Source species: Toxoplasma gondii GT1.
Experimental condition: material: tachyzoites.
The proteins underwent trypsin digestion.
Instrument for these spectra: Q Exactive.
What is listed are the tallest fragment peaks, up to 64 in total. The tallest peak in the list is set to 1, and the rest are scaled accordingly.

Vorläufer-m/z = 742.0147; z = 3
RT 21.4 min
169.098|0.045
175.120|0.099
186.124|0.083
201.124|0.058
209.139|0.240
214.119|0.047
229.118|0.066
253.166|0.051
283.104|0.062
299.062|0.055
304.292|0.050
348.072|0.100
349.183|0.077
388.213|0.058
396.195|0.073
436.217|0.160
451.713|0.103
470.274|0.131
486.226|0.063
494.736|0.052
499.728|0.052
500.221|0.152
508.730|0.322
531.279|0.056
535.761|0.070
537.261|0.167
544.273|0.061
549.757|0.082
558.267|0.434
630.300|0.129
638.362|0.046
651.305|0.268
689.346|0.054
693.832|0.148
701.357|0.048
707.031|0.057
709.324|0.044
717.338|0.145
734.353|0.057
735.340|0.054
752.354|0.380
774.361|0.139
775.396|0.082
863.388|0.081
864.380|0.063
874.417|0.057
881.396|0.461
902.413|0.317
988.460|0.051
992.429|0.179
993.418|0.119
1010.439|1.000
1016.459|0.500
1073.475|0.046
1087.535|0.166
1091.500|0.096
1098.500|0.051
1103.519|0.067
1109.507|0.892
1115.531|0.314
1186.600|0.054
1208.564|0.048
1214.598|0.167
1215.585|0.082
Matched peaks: {"y1": 175.120, "y3": 349.183, "y4": 436.217, "y5": 537.261, "y6": 651.305, "y7": 752.354, "y8": 881.396, "y9": 1010.439, "y10": 1109.507, "y11": 1208.564, "b4": 470.274, "b5": 630.300, "b6": 717.338, "b7": 774.361, "b8": 902.413, "b8²⁺": 451.713, "b9": 1016.459, "b9²⁺": 508.730, "b10": 1115.531, "b10²⁺": 558.267, "b11": 1214.598, "y7-H2O": 734.353, "y7-NH3": 735.340, "y8-H2O": 863.388, "y8-NH3": 864.380, "y9-H2O": 992.429, "y9-NH3": 993.418, "y10-H2O": 1091.500, "b2-NH3": 253.166, "b9-H2O²⁺": 499.728, "b9-NH3²⁺": 500.221, "b10-NH3": 1098.500, "b10-NH3²⁺": 549.757, "a8": 874.417, "a9": 988.460, "a10": 1087.535, "a11": 1186.600, "int(NV-CO)": 186.124, "int(VE-CO)": 201.124, "int(NV)": 214.119, "int(VE)": 229.118}
Putative IDs:
- LRAEC[Carbamidomethyl]SGQNVVEETNTSSSR (confidence 0.99)
Monoisotopic mass: 2223.0186 Da | Precursor mass error: +1.7 ppm | Matched intensity: 83% | Backbone bonds with an ion: 15 of 19 | Source protein: Uncharacterized protein (TGGT1_287180, S7UN97) | Position in protein: 1920-1939 | Species: Toxoplasma gondii | Observed mass: 2223.022 Da